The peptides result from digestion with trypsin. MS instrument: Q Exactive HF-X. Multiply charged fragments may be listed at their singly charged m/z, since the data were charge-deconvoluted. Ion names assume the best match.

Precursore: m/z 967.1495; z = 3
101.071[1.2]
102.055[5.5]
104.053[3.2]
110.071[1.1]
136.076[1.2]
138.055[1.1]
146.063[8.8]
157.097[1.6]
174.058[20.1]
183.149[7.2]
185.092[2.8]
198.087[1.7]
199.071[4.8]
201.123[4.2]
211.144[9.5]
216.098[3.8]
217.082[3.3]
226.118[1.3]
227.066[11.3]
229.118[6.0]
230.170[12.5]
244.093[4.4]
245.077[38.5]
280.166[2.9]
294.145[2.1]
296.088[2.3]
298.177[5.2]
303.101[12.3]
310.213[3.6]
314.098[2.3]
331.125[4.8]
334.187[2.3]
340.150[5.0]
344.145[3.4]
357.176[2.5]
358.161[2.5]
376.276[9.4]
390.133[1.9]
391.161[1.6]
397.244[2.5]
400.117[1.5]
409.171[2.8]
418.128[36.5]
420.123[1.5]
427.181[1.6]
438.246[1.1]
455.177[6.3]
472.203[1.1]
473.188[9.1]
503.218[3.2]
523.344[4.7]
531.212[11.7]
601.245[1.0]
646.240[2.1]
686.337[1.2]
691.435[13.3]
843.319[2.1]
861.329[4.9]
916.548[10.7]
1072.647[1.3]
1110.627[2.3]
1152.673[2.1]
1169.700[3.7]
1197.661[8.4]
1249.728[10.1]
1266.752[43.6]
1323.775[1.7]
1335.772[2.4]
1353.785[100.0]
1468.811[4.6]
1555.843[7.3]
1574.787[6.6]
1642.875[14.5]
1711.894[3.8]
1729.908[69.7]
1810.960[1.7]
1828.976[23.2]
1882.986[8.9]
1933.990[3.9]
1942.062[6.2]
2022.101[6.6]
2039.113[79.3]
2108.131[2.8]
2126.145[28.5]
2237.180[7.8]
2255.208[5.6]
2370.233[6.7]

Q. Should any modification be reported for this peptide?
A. Yes. Mods: acetylation on the N-terminus and a TMT 6/10/11-plex tag on K24.

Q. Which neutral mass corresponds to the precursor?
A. Applying (m/z − 1.00728) × 3 yields 2898.427 Da.

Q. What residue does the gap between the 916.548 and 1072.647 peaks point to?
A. Subtraction gives 156.099, which matches the residue mass of arginine (R) (156.101).

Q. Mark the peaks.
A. y_1 376.276; y_2 523.344; y_4 691.435; y_6 916.548; y_7 1072.647; y_8 1169.700; y_9 1266.752; y_10 1353.785; y_11 1468.811; y_12 1555.843; y_13 1642.875; y_14 1729.908; y_15 1828.976; y_16 1942.062; y_17 2039.113; y_18 2126.145; b_1 174.058; b_2 303.101; b_3 418.128; b_4 531.212; b_5 646.240; b_7 861.329; y_8-NH3 1152.673; y_9-NH3 1249.728; y_10-H2O 1335.772; y_14-H2O 1711.894; y_15-H2O 1810.960; y_17-NH3 2022.101; y_18-H2O 2108.131; y_19-NH3 2237.180; b_3-H2O 400.117; b_7-H2O 843.319; a_1 146.063; a_3 390.133; a_4 503.218; SP-CO internal 157.097; PL-CO internal 183.149; SP internal 185.092; QS-H2O internal 198.087; DL-CO internal 201.123; PL internal 211.144; QS internal 216.098; ED-CO internal 217.082; PQ internal 226.118; ED-H2O internal 227.066; DL internal 229.118; DQ internal 244.093; ED internal 245.077; SPL-H2O internal 280.166; SPL internal 298.177; PLV internal 310.213; DQS internal 331.125; EDL-H2O internal 340.150; DLD internal 344.145; LDQ internal 357.176; EDL internal 358.161; SPLV internal 397.244; SPPR internal 438.246; DLDQ internal 472.203; EDLD internal 473.188; imm. Q 101.071; imm. E 102.055; imm. M 104.053; cleaved tag 230.170

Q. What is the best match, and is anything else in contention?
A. [Acetyl]-MEDLDQSPLVSSSDSPPRPQPAFK[TMT6plex]
Probability correct: 0.99

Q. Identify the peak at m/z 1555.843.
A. The ion observed at m/z 1555.843 is y_12. It represents the last 12 residues (SDSPPRPQPAFK), charge 1+.

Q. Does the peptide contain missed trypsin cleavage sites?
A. It has none.